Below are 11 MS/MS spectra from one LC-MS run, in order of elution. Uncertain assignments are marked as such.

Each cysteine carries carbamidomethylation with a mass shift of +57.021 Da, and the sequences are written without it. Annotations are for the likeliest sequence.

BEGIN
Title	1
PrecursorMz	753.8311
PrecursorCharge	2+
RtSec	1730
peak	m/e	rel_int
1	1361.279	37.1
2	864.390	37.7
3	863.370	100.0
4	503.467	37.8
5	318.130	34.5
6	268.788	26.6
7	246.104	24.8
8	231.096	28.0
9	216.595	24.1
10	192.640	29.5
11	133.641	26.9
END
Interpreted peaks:
- y8+, 863.370
- b2+, 231.096
- b3+, 318.130
Rank 1: TESPTQPSDTDKNS
Conf.: weak, 60%

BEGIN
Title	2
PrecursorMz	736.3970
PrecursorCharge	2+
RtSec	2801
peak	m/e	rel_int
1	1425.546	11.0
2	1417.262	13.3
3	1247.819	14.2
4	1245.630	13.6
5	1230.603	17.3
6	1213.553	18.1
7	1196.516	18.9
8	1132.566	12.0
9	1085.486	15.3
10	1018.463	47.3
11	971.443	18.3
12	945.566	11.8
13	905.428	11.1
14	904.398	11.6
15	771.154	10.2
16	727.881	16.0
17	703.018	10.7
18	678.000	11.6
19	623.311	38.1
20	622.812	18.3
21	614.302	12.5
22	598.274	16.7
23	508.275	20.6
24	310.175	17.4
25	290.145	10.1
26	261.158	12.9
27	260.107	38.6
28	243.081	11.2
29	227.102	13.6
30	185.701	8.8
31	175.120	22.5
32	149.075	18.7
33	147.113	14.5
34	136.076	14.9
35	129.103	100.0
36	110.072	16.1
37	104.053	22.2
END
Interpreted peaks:
- y1+, 175.120
- y2+, 290.145
- y9+, 904.398
- y10+, 1018.463
- y12+, 1230.603
- precursor-NH3++, 727.881
Rank 1: KLVINGGNGTVEDR
Conf.: strong, 90%
Molecular formula: C61H106N20O22
Backbone bonds with an ion: 5 of 13
Residues whose order the peaks leave open: K1-L2, V3-I4, G6-E12
Another precursor seems to contribute: MQQNGYENPTYK (2+), giving y1+ 147.113, b2+ 260.107, y2+ 310.175, y4+ 508.275, y8+ 971.443, y9+ 1085.486, y10+ 1213.553

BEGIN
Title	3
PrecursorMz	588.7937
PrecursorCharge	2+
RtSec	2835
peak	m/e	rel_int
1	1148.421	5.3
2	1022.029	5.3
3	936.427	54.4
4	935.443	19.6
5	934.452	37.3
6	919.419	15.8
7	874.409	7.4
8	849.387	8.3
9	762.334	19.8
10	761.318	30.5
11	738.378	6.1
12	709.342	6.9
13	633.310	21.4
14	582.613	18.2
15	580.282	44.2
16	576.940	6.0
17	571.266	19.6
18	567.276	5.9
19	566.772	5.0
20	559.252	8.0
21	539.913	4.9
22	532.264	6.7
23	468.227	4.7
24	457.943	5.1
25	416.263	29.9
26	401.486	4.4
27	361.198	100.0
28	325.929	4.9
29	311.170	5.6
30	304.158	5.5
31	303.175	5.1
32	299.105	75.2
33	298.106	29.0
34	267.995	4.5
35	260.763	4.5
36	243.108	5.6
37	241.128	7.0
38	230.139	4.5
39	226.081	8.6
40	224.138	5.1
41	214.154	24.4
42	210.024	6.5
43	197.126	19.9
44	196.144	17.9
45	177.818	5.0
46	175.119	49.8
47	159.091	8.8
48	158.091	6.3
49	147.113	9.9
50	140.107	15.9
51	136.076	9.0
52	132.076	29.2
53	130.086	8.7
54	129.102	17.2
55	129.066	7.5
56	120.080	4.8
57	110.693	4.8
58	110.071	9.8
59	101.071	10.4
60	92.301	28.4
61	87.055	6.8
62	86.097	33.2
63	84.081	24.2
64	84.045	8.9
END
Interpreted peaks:
- y1+, 175.119
- y2+, 303.175
- y3+, 416.263
- y7+, 919.419
- b4+, 559.252
- b6+, 761.318
- b7+, 874.409
- y1-NH3+, 158.091
- b2-NH3+, 241.128
- precursor-NH3++, 580.282
- Imm-Q-NH3, 84.045
- Imm-L/I, 86.097
- Imm-Q, 101.071
- Imm-W, 159.091
Rank 1: TRWDSDLQR
Conf.: very strong, 99%
Molecular formula: C49H77N17O17
Backbone bonds with an ion: 5 of 8
Residues whose order the peaks leave open: T1-R2, W3-D4, S5-D6

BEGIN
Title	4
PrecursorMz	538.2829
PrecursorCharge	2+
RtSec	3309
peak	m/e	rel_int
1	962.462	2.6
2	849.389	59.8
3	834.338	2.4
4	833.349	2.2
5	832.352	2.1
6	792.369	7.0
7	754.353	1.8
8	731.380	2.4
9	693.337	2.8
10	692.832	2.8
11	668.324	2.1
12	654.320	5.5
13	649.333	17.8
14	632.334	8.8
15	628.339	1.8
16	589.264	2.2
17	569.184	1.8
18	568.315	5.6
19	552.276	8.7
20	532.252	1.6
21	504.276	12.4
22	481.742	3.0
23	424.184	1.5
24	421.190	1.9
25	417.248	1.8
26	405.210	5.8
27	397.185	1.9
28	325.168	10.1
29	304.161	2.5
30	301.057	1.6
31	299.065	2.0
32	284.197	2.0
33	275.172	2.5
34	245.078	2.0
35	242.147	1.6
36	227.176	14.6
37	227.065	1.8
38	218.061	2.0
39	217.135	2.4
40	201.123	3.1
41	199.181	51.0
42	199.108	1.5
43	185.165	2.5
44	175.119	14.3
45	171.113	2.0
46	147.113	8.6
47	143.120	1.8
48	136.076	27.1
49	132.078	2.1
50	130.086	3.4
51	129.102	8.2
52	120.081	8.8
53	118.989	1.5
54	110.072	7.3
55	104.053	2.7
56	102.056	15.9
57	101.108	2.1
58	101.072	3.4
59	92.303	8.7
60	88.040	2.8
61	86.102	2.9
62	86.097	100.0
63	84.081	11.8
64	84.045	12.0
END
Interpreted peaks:
- y1+, 175.119
- y2+, 304.161
- y3+, 417.248
- y4+, 504.276
- y5+, 632.334
- y6+, 792.369
- y7+, 849.389
- y8+, 962.462
- y8++, 481.742
- b2+, 227.176
- b3+, 284.197
- y7-NH3+, 832.352
- a2+, 199.181
- int LG-CO, 143.120
- int LG, 171.113
- int SI, 201.123
- int GC, 218.061
- Imm-E-H2O, 84.045
- Imm-L/I, 86.097
- Imm-Q, 101.072
- Imm-E, 102.056
- y7-NH3+ M+1, 833.349
Rank 1: LLGCQSIER
Conf.: very strong, 99%
Molecular formula: C44H78N14O15S
Backbone bonds with an ion: 8 of 8
Residues whose order the peaks leave open: none

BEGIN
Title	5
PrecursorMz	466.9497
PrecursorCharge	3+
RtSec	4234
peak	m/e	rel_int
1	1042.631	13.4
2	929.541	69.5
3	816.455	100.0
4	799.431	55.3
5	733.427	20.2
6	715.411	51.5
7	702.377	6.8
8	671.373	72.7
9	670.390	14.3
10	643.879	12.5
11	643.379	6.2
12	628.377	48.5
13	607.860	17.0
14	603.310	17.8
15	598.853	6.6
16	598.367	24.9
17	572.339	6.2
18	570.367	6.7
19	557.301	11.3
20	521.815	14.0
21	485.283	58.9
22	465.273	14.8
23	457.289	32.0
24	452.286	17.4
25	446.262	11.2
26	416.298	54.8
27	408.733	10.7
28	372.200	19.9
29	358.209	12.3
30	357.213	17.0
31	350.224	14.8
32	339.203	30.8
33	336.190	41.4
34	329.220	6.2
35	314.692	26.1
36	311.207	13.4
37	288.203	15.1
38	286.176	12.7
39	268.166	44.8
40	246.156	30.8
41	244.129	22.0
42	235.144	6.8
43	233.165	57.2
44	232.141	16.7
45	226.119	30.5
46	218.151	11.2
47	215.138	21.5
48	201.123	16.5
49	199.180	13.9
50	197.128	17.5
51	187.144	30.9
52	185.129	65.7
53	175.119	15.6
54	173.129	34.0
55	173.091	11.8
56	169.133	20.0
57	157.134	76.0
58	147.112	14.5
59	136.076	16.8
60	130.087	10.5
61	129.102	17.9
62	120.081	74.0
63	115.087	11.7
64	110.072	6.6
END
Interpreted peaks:
- y1+, 147.112
- y3+, 416.298
- y5+, 628.377
- y5++, 314.692
- y6+, 715.411
- y6++, 358.209
- y7+, 816.455
- y7++, 408.733
- y8+, 929.541
- y8++, 465.273
- y9+, 1042.631
- y9++, 521.815
- y10++, 572.339
- y11++, 607.860
- y12++, 643.379
- b2+, 185.129
- b4+, 357.213
- y1-H2O+, 129.102
- y1-NH3+, 130.087
- y7-NH3+, 799.431
- y11-H2O++, 598.853
- b4-H2O+, 339.203
- b5-H2O+, 452.286
- a2+, 157.134
- a4+, 329.220
- int AT, 173.091
- int TI-CO, 187.144
- int TI-H2O, 197.128
- int TI, 215.138
- int AAT-H2O, 226.119
- int AAT, 244.129
- int ATI-H2O, 268.166
- int ATI, 286.176
Rank 1: IAATILTSPDLRK
Conf.: very strong, 99%
Molecular formula: C62H111N17O19
Backbone bonds with an ion: 10 of 12
Residues whose order the peaks leave open: P9-D10, L11-R12
Another precursor seems to contribute: RTNIIPVLEDAR (3+), giving y1+ 175.119, y2+ 246.156, b3+ 372.200, b4+ 485.283, b5+ 598.367, y5+ 603.310, y6+ 702.377

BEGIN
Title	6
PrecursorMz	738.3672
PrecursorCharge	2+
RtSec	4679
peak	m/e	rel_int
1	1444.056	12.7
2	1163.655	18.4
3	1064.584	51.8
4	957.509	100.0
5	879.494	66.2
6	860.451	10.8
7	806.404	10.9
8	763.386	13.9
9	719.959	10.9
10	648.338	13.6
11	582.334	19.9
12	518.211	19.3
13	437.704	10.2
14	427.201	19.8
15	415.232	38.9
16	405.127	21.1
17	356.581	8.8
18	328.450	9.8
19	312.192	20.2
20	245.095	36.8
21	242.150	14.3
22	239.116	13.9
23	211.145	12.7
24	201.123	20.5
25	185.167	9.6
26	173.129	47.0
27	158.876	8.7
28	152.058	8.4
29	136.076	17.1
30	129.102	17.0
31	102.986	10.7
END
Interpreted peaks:
- y8+, 860.451
- y9+, 957.509
- b2+, 245.095
- b3+, 405.127
- b4+, 518.211
- y1-H2O+, 129.102
- y6-H2O+, 648.338
- Imm-Y, 136.076
Rank 1: PM[Oxidation]CIPPPYADLGK selected as M+1
Conf.: moderate, 75%
Another precursor seems to contribute: TPIVGQPSIPGGPVR (2+), giving b3+ 312.192, y6+ 582.334, y11+ 1064.584, y12+ 1163.655

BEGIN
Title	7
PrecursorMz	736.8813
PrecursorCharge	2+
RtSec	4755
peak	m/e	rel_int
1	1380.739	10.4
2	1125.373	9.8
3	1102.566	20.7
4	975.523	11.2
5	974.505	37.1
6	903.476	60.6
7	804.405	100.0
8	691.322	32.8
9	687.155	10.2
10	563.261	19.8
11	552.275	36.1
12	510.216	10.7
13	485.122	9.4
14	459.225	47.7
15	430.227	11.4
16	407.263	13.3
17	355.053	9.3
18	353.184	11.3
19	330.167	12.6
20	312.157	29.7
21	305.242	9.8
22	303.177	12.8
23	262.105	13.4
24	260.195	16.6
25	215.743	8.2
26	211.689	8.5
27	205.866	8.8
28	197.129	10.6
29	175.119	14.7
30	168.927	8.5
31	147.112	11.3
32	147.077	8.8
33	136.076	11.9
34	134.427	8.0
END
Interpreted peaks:
- y1+, 175.119
- y2+, 303.177
- y4+, 563.261
- y5+, 691.322
- y6+, 804.405
- y7+, 903.476
- y8+, 974.505
- y9+, 1102.566
- b3-H2O+, 353.184
- b5-H2O+, 552.275
Rank 1: ELQQAVLQMEQR
Conf.: very strong, 99%
Molecular formula: C61H105N19O21S
Backbone bonds with an ion: 8 of 11
Residues whose order the peaks leave open: E1-Q3, M9-E10

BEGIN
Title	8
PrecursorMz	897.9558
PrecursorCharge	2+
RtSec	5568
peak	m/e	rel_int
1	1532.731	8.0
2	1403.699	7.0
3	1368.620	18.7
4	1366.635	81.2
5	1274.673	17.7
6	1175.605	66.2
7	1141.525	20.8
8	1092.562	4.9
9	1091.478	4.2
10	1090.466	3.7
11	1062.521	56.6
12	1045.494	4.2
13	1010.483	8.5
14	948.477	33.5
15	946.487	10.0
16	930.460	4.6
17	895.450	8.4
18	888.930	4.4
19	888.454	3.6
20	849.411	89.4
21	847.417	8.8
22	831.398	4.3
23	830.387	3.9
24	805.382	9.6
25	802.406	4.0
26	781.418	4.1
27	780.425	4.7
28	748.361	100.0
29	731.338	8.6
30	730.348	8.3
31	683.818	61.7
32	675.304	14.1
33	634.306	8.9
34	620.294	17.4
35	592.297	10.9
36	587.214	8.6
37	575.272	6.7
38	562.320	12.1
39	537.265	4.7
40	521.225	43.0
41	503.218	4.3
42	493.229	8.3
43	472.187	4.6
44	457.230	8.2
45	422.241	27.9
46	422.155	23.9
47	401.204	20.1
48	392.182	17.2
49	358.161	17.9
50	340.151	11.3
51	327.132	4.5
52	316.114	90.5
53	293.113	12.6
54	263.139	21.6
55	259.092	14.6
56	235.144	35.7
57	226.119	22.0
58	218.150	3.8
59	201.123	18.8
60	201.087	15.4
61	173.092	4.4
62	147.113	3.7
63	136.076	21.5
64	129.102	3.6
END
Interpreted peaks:
- y1+, 147.113
- y2+, 218.150
- y4+, 422.241
- y5+, 537.265
- y7+, 748.361
- y8+, 849.411
- y9+, 948.477
- y10+, 1062.521
- y11+, 1175.605
- y12+, 1274.673
- y13+, 1403.699
- b2+, 263.139
- b3+, 392.182
- b4+, 521.225
- b5+, 620.294
- b7+, 847.417
- b8+, 946.487
- y1-H2O+, 129.102
- y2-NH3+, 201.123
- y7-H2O+, 730.348
- y7-NH3+, 731.338
- y8-H2O+, 831.398
- y9-H2O+, 930.460
- y10-NH3+, 1045.494
- b4-H2O+, 503.218
- b7-NH3+, 830.387
- a2+, 235.144
- a4+, 493.229
- a5+, 592.297
- int EE, 259.092
- int YE, 293.113
- int PND, 327.132
- int EEV-H2O, 340.151
- int EEV, 358.161
- int YEE, 422.155
- Imm-Y, 136.076
Rank 1: VYEEVLNVTPNDGFAK
Conf.: strong, 90%
Molecular formula: C81H123N19O27
Backbone bonds with an ion: 12 of 15
Residues whose order the peaks leave open: V1-Y2, P10-N11, G13-F14
Another precursor seems to contribute: AEDIPQMDDAFSQTVK (2+), giving b2+ 201.087, b3+ 316.114, y5+ 562.320, y7+ 780.425, y8+ 895.450, y9+ 1010.483, y10+ 1141.525, y12+ 1366.635

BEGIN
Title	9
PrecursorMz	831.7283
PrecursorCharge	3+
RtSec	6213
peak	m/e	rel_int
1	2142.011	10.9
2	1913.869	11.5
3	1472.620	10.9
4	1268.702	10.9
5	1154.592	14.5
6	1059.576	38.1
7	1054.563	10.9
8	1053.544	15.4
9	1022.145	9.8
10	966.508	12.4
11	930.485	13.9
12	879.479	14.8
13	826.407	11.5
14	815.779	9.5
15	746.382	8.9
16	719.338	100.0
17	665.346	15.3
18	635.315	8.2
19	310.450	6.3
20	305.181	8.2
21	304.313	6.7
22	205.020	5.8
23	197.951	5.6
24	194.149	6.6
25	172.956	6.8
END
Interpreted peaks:
- y3+, 305.181
- y7+, 665.346
- y9+, 879.479
- y10+, 966.508
- y11+, 1053.544
- y12+, 1154.592
Rank 1: MSGDFSDNVSVSITSSTISSSVASK
Conf.: strong, 90%
Molecular formula: C102H169N27O43S
Backbone bonds with an ion: 6 of 24
Residues whose order the peaks leave open: M1-I13, T17-I18, S19-V22, A23-K25

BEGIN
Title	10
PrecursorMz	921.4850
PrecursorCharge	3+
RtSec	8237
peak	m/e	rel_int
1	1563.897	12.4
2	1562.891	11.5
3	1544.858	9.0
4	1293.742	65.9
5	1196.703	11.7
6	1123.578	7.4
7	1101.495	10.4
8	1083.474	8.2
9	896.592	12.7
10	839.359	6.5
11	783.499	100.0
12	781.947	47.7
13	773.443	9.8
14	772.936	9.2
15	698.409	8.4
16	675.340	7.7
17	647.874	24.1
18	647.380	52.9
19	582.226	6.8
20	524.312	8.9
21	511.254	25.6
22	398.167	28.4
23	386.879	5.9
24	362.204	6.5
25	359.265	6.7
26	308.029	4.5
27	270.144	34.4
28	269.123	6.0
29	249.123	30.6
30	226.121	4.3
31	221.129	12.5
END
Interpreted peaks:
- y3+, 359.265
- y7+, 783.499
- y8+, 896.592
- y11+, 1196.703
- y12+, 1293.742
- y12++, 647.380
- y15+, 1562.891
- y15++, 781.947
- b2+, 249.123
- b3+, 362.204
- b10+, 1101.495
- y15-H2O+, 1544.858
- y15-H2O++, 772.936
- y15-NH3++, 773.443
- b10-H2O+, 1083.474
- a2+, 221.129
- int PGN, 269.123
- int PAT, 270.144
- int PGNE, 398.167
- int PGNEI, 511.254
- int PVEVV, 524.312
- y15+ M+1, 1563.897
Rank 1: TFITSDFMTGVPATPGNEIPVEVVLK
Conf.: strong, 90%
Molecular formula: C126H200N28O39S
Backbone bonds with an ion: 9 of 25
Residues whose order the peaks leave open: T1-F2, T4-G10, P12-T14, G16-E18, P20-V23, V24-K26

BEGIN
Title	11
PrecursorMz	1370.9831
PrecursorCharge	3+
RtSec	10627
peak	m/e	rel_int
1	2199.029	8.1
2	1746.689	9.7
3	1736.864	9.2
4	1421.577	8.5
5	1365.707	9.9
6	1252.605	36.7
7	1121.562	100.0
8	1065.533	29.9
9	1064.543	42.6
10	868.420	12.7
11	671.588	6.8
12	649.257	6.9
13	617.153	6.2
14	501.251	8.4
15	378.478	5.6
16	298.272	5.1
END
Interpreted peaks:
- y8+, 868.420
- y10+, 1064.543
- y11+, 1121.562
- y12+, 1252.605
- y16+, 1736.864
- b5+, 501.251
Rank 1: AMVAQPAEQCCGESVQPFLASILEELMGPVSSGFSEVR
Conf.: weak, 60%

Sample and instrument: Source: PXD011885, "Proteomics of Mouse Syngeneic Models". The material is from Mus musculus. Sample details: strain: CT26; tumor type: colorectal cancer; extract: membrane-enriched fraction. Proteins were digested with trypsin. The fragmentation method was HCD, and the measurements were made on Q Exactive.